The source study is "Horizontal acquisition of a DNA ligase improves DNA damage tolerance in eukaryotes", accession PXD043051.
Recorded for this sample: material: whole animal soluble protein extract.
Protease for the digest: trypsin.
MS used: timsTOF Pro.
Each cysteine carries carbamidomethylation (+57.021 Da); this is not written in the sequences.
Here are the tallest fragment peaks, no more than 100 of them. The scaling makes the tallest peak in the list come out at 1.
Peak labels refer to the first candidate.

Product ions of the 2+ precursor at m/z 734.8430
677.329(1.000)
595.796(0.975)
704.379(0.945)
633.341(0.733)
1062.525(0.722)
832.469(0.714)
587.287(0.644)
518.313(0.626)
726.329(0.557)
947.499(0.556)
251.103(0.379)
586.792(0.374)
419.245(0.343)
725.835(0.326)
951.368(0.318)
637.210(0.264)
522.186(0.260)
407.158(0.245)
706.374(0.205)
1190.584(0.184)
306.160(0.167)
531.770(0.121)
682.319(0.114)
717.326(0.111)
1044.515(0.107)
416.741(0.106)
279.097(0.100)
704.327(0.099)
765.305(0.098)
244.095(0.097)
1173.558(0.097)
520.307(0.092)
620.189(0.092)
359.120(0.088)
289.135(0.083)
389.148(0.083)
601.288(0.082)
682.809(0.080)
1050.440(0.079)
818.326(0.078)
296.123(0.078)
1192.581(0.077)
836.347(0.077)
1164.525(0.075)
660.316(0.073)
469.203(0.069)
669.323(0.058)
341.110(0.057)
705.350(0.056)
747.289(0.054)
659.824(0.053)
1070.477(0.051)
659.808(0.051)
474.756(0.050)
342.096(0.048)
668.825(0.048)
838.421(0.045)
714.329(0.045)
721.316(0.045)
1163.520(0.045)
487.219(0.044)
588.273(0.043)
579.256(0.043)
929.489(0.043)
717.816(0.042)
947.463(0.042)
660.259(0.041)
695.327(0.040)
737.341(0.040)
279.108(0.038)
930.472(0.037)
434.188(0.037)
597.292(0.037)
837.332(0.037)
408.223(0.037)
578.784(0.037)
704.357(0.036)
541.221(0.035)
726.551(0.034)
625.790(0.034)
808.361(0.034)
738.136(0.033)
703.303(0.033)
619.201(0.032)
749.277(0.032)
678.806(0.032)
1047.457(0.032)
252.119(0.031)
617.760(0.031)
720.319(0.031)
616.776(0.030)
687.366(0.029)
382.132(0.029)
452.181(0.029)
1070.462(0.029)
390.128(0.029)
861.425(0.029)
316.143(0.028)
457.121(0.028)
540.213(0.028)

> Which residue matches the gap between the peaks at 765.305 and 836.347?
The gap amounts to 71.042; the matching residue is alanine (A) at residue mass 71.037.

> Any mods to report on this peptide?
Negative.

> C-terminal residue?
It is arginine (R).

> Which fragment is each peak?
{"244.095": "internal QD", "251.103": "a2", "279.097": "b2", "289.135": "y2-NH3", "306.160": "y2", "359.120": "internal QDD", "389.148": "b3-H2O", "390.128": "b3-NH3", "407.158": "b3", "408.223": "y7-NH3++", "416.741": "y7++", "419.245": "y3", "487.219": "internal QDDK", "518.313": "y4", "522.186": "b4", "531.770": "y9++", "586.792": "y10-H2O++", "587.287": "y10-NH3++", "595.796": "y10++", "619.201": "b5-H2O", "620.189": "b5-NH3", "633.341": "y5", "637.210": "b5", "677.329": "y11++", "704.379": "y6", "725.835": "prec-H2O++", "726.329": "prec-NH3++", "747.289": "b6-H2O", "765.305": "b6", "818.326": "b7-H2O", "832.469": "y7", "836.347": "b7", "929.489": "y8-H2O", "930.472": "y8-NH3", "947.499": "y8", "951.368": "b8", "1044.515": "y9-H2O", "1050.440": "b9", "1062.525": "y9", "1163.520": "b10", "1173.558": "y10-NH3", "1190.584": "y10"}

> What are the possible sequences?
DYQDDKADVIMR, confident

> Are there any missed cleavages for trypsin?
Uncut after K6; total 1.

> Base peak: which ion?
You are looking at y11++ at m/z 677.329, which corresponds to the last 11 residues (YQDDKADVIMR), charge 2+.